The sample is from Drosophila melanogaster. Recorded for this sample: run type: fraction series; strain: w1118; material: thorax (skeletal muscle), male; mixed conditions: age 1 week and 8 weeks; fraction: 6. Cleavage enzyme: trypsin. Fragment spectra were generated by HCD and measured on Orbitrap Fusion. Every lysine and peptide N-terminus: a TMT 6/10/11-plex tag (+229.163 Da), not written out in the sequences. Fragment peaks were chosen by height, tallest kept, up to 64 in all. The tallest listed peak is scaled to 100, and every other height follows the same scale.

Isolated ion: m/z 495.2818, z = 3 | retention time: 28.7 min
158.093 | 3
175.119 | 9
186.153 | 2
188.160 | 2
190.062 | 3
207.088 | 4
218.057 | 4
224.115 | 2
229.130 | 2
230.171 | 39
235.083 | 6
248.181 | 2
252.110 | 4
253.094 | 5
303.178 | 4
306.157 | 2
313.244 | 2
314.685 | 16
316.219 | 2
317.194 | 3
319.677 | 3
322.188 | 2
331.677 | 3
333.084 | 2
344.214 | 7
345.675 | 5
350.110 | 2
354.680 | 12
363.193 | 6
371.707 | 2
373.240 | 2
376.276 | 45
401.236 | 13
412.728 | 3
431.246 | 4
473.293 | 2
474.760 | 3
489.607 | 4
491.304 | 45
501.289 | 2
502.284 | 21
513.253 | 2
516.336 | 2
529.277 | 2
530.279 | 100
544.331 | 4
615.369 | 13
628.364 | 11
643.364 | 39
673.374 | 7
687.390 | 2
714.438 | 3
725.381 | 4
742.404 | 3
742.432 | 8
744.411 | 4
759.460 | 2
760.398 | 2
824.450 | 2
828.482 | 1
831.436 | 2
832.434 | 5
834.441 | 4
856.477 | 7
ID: NGEIVNHDK (99%)
Calculated mass: 1482.8196 Da | Mass error: +2.6 ppm | Explained intensity: 77% | Bond coverage: 8 of 8 | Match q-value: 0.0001 | Observed mass: 1482.824 Da | Order not shown by the fragments: none
Peak labels:
- internal-NH-CO, 224.12
- cleaved tag, 230.17
- internal-NH, 252.11
- internal-HD, 253.09
- y3++, 314.69
- a1, 316.22
- b1, 344.21
- y4-NH3++, 363.19
- y4++, 371.71
- a2, 373.24
- y1, 376.28
- b2, 401.24
- y5-NH3++, 412.73
- y2-H2O, 473.29
- precursor-NH3+++, 489.61
- y2, 491.30
- a3, 502.28
- b3-NH3, 513.25
- b3, 530.28
- a4, 615.37
- y3, 628.36
- b4, 643.36
- a5, 714.44
- y4-NH3, 725.38
- y4, 742.40
- b5, 742.43
- y5-NH3, 824.45
- a6, 828.48
- b6, 856.48